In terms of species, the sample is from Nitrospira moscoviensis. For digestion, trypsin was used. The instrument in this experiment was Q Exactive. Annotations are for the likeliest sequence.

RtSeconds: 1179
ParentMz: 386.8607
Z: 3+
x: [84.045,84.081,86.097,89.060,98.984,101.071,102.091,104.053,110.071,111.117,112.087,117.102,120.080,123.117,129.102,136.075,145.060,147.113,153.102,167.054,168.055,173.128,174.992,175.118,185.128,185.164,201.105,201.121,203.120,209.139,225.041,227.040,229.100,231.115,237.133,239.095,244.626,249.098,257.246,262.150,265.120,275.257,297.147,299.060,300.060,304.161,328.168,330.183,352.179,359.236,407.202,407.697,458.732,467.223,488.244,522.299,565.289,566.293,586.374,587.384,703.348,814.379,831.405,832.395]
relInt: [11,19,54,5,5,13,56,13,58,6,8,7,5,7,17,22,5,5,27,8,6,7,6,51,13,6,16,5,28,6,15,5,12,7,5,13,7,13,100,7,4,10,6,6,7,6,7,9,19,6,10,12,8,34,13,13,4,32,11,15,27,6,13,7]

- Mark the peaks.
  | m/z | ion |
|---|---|
| 84.045 | immonium E-H2O |
| 101.071 | immonium Q |
| 104.053 | immonium M |
| 110.071 | immonium H |
| 112.087 | immonium R-NH3 |
| 136.075 | immonium Y |
| 175.118 | y1 |
| 201.105 | a2 |
| 229.100 | b2 |
| 297.147 | b5^2+ |
| 304.161 | y2 |
| 328.168 | b3 |
| 352.179 | y5^2+ |
| 407.202 | y6-H2O^2+ |
| 407.697 | y6-NH3^2+ |
| 467.223 | y3 |
| 566.293 | y4 |
| 703.348 | y5 |
| 814.379 | y6-NH3 |
| 831.405 | y6 |

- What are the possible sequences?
  PMVQHVYER (confidence 99%)

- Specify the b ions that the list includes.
  b2, b3 and b5.

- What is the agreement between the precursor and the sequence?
  Expected m/z 386.8623; deviation -4.2 ppm.

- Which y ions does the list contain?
  y1, y2, y3, y4, y5 and y6.